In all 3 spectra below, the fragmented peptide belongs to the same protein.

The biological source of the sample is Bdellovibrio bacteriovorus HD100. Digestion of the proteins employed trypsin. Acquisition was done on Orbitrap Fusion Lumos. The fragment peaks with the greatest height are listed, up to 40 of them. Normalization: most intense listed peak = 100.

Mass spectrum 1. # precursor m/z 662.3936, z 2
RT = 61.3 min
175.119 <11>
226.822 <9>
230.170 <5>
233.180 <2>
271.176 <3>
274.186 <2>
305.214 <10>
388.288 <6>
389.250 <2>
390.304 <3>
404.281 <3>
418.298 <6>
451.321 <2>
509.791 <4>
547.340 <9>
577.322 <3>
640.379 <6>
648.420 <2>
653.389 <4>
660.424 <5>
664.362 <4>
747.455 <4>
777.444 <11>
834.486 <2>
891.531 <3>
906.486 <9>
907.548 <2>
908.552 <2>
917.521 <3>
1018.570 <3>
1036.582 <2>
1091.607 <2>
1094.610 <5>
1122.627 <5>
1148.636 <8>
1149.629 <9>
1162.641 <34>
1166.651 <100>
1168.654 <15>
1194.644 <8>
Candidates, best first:
1. [TMTpro]-LEISSTTLR 99%
Marked peaks: 175.119 [y1] | 777.444 [y7] | 305.214 [intact tag] | 547.340 [b2] | 906.486 [y8] | 418.298 [b1] | 660.424 [b3] | 653.389 [p-H2O^2] | 747.455 [b4] | 664.362 [y6] | 1018.570 [b7-H2O] | 390.304 [a1] | 917.521 [b6-H2O] | 271.176 [y2-NH3] | 1036.582 [b7] | 834.486 [b5] | 389.250 [y3]

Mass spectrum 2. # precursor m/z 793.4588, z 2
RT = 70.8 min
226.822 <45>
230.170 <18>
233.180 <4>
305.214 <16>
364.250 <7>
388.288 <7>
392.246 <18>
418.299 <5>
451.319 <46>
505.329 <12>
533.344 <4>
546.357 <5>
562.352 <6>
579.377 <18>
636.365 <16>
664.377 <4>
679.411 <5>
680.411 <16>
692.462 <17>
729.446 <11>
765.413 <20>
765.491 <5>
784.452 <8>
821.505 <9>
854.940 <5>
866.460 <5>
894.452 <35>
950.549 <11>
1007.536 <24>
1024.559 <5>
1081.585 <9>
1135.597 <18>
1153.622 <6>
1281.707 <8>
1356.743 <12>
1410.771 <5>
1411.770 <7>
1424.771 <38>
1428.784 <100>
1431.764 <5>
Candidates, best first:
1. [TMTpro]-SLMEELQK[TMTpro] 99%
Marked peaks: 451.319 [y1] | 894.452 [b5] | 1007.536 [b6] | 765.413 [b4] | 392.246 [b1] | 579.377 [y2] | 1135.597 [b7] | 692.462 [y3] | 305.214 [intact tag] | 636.365 [b3] | 505.329 [b2] | 950.549 [y5] | 821.505 [y4] | 1081.585 [y6] | 784.452 [p-H2O^2] | 364.250 [a1] | 562.352 [y2-NH3] | 866.460 [a5]

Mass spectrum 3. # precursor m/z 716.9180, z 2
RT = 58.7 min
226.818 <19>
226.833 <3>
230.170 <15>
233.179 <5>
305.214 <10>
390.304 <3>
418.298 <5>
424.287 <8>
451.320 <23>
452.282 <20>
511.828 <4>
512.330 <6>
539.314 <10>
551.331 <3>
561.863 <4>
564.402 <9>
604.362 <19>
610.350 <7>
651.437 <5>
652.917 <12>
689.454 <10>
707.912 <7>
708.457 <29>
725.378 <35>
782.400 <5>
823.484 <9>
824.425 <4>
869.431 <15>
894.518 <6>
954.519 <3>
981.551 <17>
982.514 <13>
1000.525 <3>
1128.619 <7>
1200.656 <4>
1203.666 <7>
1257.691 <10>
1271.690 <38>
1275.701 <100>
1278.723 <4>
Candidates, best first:
1. [TMTpro]-FSADGSLK[TMTpro] 99%
Marked peaks: 725.378 [b4] | 708.457 [y4] | 451.320 [y1] | 452.282 [b1] | 981.551 [y7] | 869.431 [b6] | 982.514 [b7] | 539.314 [b2] | 305.214 [intact tag] | 823.484 [y5] | 564.402 [y2] | 424.287 [a1] | 610.350 [b3] | 707.912 [p-H2O^2] | 894.518 [y6] | 782.400 [b5] | 651.437 [y3] | 954.519 [a7]

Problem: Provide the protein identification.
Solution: DNA mismatch repair protein MutS (mutS, Q6MLQ3).

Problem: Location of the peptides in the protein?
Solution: LEISSTTLR (239-247), FSADGSLK (542-549), SLMEELQK (808-815).

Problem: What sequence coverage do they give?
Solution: Coverage 3% (25/840 residues).